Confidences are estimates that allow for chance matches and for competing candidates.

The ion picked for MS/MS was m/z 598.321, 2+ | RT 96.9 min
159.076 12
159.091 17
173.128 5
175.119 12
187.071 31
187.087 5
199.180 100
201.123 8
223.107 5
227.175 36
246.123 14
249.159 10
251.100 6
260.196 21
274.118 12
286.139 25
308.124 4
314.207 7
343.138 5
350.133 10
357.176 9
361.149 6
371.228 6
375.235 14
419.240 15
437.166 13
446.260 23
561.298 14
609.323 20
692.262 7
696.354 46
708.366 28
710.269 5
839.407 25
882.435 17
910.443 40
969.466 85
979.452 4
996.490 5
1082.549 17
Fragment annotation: 260.196 is y_2 +IK, 446.260 is y_4 +GE, 609.323 is y_5 +Y, 696.354 is y_6 +S, 882.435 is y_7 +W, 969.466 is y_8 +S, 1082.549 is y_9 +L, 227.175 is b_2 +IL, 314.207 is b_3 +S, 371.228 is y_3-18, 199.180 is a_2, 173.128 is internal LS-28, 201.123 is internal LS, 223.107 is internal SY-28, 246.123 is internal SW-28, 251.100 is internal SY, 274.118 is internal SW, 308.124 is internal SYG, 343.138 is internal SWS-18, 350.133 is internal YGE, 361.149 is internal SWS, 437.166 is internal SYGE, 159.091 is Imm-W
Rank 1: ILSWSYGEIK
Certainty: confident
Modified residues: none
Share of listed intensity explained: 65%
Species: Ruegeria pomeroyi
Stretches of unproven order: G7-E8, I9-K10
Probably co-isolated: DAVAMFADTVR [z=2] - 175.119 is y_1, 187.071 is b_2, 286.139 is b_3, 357.176 is b_4, 375.235 is y_3, 561.298 is y_5, 708.366 is y_6, 839.407 is y_7, 910.443 is y_8

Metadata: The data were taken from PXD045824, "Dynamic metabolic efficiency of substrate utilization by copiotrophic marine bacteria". Species listed for the study: Alteromonas macleodii and Ruegeria pomeroyi DSS-3. The protease used was trypsin. The spectra were recorded on Orbitrap Fusion.